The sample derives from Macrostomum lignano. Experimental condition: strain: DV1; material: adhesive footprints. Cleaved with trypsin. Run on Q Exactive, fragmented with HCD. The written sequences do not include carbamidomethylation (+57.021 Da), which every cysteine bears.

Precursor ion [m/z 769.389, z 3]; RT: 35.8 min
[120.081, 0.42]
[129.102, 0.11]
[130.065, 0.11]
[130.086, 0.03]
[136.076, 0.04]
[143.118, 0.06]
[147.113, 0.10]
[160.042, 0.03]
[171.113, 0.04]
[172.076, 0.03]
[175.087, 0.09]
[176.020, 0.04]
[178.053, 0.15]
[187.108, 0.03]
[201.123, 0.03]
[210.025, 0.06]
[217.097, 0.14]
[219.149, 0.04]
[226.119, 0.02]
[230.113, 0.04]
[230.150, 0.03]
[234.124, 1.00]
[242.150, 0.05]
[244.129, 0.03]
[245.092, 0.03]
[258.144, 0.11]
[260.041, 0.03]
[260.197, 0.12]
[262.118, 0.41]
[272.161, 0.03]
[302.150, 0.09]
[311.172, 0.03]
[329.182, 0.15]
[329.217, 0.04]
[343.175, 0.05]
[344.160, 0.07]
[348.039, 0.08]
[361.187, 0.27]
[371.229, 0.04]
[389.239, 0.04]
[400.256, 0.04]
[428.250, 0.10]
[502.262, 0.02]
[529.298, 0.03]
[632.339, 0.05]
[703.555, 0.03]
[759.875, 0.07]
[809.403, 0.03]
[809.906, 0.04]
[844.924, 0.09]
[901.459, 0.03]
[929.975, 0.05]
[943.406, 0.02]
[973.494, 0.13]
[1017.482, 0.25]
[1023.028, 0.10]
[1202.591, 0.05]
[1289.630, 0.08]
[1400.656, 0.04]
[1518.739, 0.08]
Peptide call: NFVSGIAVTQSGKPCQGWEIK, 0.99
Mods: only the fixed ones
Monoisotopic mass: 2305.1525 Da
Explained intensity: 78%
Backbone bonds with an ion: 14 of 20
Interpreted peaks: 120.081 immonium F; 129.102 y1-H2O; 130.086 y1-NH3; 143.118 int GI-CO; 147.113 y1; 171.113 int GI; 187.108 int VS; 201.123 int VT; 226.119 int VSG-H2O; 230.113 int TQ; 234.124 a2; 242.150 int GIA; 244.129 int VSG; 245.092 b2-NH3; 258.144 int SGI; 260.197 y2; 262.118 b2; 272.161 int AVT; 311.172 int VTQ-H2O; 329.182 int VTQ; 343.175 b3-H2O; 344.160 b3-NH3; 361.187 b3; 371.229 y3-H2O; 389.239 y3; 632.339 y5; 759.875 y13^2; 809.403 y14^2; 809.906 y14^2+i; 844.924 y15^2; 901.459 y16^2; 929.975 y17^2; 973.494 y18^2; 1017.482 y8; 1023.028 y19^2; 1202.591 y10; 1289.630 y11; 1400.656 y12-NH3; 1518.739 y13